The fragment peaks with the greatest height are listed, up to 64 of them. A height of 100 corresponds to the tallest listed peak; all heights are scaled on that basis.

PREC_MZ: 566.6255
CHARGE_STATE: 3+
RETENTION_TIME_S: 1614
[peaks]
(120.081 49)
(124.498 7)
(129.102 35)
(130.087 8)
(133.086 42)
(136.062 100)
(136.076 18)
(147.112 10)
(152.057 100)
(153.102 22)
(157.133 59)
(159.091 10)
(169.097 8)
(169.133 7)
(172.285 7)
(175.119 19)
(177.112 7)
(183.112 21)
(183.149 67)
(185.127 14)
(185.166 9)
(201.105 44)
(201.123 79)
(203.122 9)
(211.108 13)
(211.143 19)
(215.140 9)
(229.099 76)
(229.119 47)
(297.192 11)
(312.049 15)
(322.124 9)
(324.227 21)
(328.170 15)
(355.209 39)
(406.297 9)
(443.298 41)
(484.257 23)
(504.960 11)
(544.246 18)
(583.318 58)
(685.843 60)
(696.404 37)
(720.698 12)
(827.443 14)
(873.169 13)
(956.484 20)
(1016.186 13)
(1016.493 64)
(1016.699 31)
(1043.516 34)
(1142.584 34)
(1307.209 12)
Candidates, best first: {"EVVPMVSEMIVEHAK": "almost certain"}
Modified residues: none
Monoisotopic mass: 1696.8528 Da
Error: +1.1 ppm
Bonds covered: 11 of 14
Protein: 3-oxoacyl-(Acyl-carrier-protein) synthase III (CCNA_01509, A0A0H3C9K7)
Taxon: Caulobacter vibrioides
Neutral mass: 1696.855 Da
Residues the ladder does not order: E1-V2, P4-M5, H13-A14
Peak identities:
mz,ion
129.10,y1-H2O
130.09,y1-NH3
147.11,y1
201.12,a2
211.11,b2-H2O
229.12,b2
328.17,VPM internal
355.21,y3
484.26,y4
544.25,PMVSE internal
583.32,y5
685.84,y12 2+
696.40,y6
827.44,y7
956.48,y8
1043.52,y9
1142.58,y10

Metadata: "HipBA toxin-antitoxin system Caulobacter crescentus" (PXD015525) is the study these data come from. This one is from Caulobacter vibrioides NA1000. Sample details: strain: NA1000; material: cells; genotype: wild type; time: exponential phase; medium: PYE; extract: SCX fraction, IMAC phosphopeptide enrichment. Proteolysis: trypsin. How were the spectra acquired? On Q Exactive, using HCD.